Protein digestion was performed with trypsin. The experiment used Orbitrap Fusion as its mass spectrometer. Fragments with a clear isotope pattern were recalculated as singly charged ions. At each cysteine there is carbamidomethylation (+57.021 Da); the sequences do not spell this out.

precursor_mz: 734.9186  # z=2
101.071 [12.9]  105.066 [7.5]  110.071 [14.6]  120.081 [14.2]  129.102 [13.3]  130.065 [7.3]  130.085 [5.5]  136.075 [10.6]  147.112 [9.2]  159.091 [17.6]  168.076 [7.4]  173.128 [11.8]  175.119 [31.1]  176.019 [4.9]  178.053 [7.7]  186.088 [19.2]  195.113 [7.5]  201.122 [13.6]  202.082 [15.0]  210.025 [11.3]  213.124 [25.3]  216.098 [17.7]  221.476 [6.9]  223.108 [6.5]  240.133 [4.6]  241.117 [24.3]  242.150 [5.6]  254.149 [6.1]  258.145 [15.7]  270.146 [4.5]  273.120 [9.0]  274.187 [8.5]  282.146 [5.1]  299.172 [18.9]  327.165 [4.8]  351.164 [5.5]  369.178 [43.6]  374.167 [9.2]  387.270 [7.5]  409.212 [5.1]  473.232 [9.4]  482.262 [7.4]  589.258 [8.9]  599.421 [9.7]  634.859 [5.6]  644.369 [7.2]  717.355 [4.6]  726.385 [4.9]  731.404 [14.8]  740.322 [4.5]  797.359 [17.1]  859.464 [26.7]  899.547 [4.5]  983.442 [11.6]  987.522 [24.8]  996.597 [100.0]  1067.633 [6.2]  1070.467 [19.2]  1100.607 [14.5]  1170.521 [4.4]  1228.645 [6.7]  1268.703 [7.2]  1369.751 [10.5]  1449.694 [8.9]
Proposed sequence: VTSNAPYHLVLVR (99%)
Chemical formula: C67H109N19O18; Calculated mass: 1467.8198 Da; Precursor mass error: +1.9 ppm; Share of listed intensity explained: 34%; Bonds covered: 9 of 12; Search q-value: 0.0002; Precursor neutral mass: 1467.823 Da; Residues whose order the peaks leave open: S3-N4, Y7-H8, L9-V10
Explained peaks: 996.60 [y8], 175.12 [y1], 110.07 [Imm-H], 201.12 [b2], 173.13 [a2], 136.08 [Imm-Y], 1369.75 [y12], 599.42 [y5], 473.23 [b5], 374.17 [int. TSNA], 273.12 [int. SNA], 274.19 [y2], 387.27 [y3], 1268.70 [y11], 1067.63 [y9], 634.86 [y11^2+], 270.15 [b3-H2O], 899.55 [y7]